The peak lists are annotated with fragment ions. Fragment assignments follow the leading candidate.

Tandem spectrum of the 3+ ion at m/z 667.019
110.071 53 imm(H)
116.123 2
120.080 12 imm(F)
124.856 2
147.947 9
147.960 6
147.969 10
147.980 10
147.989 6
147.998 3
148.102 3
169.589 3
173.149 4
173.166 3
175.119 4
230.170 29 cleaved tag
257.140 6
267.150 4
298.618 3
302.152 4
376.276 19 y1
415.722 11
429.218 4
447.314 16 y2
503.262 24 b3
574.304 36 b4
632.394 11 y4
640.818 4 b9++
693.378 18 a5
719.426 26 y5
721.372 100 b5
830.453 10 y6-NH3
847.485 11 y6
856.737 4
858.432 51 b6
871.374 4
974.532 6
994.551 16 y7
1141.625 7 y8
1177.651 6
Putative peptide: (tmt)-ASDAFHFFQSGQAK(tmt)
Probability correct: 0.99
PTMs: a TMT 6/10/11-plex tag on the N-terminus and a TMT 6/10/11-plex tag on K14; Theoretical neutral mass: 1998.0365 Da; Intensity explained: 79%; Order not fixed by the main ion series: A1-D3, G11-Q12

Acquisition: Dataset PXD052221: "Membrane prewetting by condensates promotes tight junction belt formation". The analysed material came from Canis lupus familiaris. The proteins underwent trypsin digestion. Instrument: Orbitrap Fusion Lumos.